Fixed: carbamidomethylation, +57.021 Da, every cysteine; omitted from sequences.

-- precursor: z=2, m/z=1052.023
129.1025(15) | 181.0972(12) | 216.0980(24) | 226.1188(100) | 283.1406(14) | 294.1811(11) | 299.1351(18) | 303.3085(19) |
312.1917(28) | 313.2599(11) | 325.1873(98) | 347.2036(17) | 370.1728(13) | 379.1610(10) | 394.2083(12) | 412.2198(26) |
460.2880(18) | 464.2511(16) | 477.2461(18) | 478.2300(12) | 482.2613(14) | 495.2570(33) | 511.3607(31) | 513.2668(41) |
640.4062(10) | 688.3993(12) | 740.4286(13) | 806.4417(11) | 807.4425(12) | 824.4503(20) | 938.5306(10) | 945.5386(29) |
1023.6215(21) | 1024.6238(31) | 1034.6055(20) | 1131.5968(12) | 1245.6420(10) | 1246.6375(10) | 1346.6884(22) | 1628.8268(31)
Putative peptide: SQTASPGQTNGEGSLEVLATR (probable)
PTMs: none
Molecular formula: C85H143N27O35
Theoretical neutral mass: 2102.0240 Da
Intensity explained: 26%
Backbone bonds with an ion: 9 of 20
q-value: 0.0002
Protein match: PDZ and LIM domain protein 2 (Pdlim2, Q8R1G6)
Protein positions: 83-103
Precursor neutral mass: 2102.031 Da
Order taken from the database: S1-Q2, T3-S5, P6-Q8, G11-E12, G13-L15, E16-V17, A19-R21
Identified fragments: y16 = 1628.8268 | y9 = 945.5386 | b2 = 216.0980 | y13 = 1346.6884 | y4 = 460.2880 | b3-H2O = 299.1351 | y3 = 347.2036 | int PGQ = 283.1406 | b4-H2O = 370.1728 | y11 = 1131.5968 | y6 = 688.3993 | y12 isotope = 1246.6375 | y12 = 1245.6420

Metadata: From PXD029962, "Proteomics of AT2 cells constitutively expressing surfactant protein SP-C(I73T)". Species: Mus musculus. Recorded for this sample: strain: C57BL/6J; material: isolated lung alveolar type 2 cells; genotype: wild type (WT/CreERT). Peptides were generated by digestion with trypsin. The mass spectrometer used was Q Exactive HF, with HCD as the fragmentation method.